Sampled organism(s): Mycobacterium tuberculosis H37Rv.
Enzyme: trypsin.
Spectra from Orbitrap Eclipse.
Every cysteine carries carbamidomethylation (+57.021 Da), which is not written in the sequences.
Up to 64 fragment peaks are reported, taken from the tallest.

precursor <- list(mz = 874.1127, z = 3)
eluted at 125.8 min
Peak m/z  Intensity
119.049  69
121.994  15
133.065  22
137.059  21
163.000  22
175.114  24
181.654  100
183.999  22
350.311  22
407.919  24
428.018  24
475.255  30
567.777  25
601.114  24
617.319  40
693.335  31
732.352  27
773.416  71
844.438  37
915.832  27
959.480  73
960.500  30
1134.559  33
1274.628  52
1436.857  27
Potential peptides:
* ELELCYAAIALVTDVDAGVAAGDGVK | 90%
Modifications: only the fixed ones; Calculated monoisotopic mass: 2619.3102 Da; Taxon: Mycobacterium tuberculosis; Neutral mass: 2619.316 Da
Annotation:
- 475.255: y(5)
- 617.319: y(7)
- 773.416: y(9)
- 844.438: y(10)
- 959.480: y(11)
- 1274.628: y(14)
- 1134.559: b(10)